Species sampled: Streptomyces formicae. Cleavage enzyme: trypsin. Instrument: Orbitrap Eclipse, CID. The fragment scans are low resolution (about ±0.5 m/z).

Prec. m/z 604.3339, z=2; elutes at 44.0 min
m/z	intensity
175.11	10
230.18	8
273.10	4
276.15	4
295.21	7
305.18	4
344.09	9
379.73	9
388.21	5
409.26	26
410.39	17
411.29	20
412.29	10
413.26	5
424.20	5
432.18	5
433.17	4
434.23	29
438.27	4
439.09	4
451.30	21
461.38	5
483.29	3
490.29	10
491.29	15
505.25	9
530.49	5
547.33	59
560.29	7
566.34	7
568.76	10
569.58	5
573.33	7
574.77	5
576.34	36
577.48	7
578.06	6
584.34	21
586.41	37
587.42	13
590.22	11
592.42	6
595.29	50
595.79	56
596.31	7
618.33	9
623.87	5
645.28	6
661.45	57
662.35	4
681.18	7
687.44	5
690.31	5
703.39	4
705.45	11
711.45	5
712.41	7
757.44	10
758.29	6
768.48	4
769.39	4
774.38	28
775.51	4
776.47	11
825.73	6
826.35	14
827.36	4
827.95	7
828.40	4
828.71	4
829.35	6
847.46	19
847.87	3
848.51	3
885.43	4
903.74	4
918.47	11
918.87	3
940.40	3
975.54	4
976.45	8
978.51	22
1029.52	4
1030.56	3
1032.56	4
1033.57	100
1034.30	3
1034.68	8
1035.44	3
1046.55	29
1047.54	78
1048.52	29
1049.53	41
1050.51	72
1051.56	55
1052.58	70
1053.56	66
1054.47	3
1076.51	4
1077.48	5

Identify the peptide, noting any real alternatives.
[TMTpro]-EALSAAADR
Probability correct: 99%

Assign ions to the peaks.
b8 1033.57, precursor-H2O++ 595.79, b1 434.23, y8 774.38, b6 847.46, b5 776.47, b4 705.45, b7 918.47, y6 590.22, y8-NH3 757.44, y1 175.11, b2 505.25, b3 618.33, y3-NH3 344.09, y6-NH3 573.33, b4-H2O 687.44, y4 432.18, y8 isotope 775.51, y7 703.39, y2-NH3 273.10

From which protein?
Glycerol-3-phosphate ABC transporter, ATP-binding protein UgpC (KY5_3725, A0A291QBA0), residues 265 to 273.

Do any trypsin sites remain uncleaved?
None were missed.

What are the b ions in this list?
b1, b2, b3, b4, b5, b6, b7 and b8.